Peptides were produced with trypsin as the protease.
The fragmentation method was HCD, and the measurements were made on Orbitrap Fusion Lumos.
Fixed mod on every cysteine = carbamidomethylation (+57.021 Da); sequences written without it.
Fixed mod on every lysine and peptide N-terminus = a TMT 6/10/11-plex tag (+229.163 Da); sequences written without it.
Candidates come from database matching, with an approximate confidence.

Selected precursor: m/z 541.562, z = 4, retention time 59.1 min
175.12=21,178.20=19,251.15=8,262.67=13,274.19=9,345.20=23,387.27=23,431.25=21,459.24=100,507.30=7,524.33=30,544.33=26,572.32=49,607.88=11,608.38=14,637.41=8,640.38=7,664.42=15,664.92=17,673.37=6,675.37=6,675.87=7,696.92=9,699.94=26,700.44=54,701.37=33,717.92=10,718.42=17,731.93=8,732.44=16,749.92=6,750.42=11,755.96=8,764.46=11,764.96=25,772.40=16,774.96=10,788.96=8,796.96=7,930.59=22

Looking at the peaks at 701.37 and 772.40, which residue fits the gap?
The distance between the peaks is 71.03, which fits the residue mass of alanine (A), 71.04.

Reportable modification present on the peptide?
Yes. Present: oxidation on M10.

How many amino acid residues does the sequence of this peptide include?
Peptide length = 16 residues.

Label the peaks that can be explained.
175.12 -> y1; 274.19 -> y2; 387.27 -> y3; 524.33 -> y4; 262.67 -> y4^2; 637.41 -> y5; 731.93 -> y12^2; 345.20 -> b1; 459.24 -> b2; 572.32 -> b3; 701.37 -> b4; 772.40 -> b5; 507.30 -> y4-NH3; 930.59 -> y8-CH4SO; 699.94 -> y12-CH4SO^2; 431.25 -> a2; 544.33 -> a3; 673.37 -> a4; 251.15 -> internal-LH

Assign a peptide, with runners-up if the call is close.
DNLEALQRPM[+15.9949]LLHLVR, probability 99%

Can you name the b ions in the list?
b1, b2, b3, b4 and b5.

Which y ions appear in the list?
y1, y2, y3, y4, y5 and y12.

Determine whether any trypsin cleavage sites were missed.
No.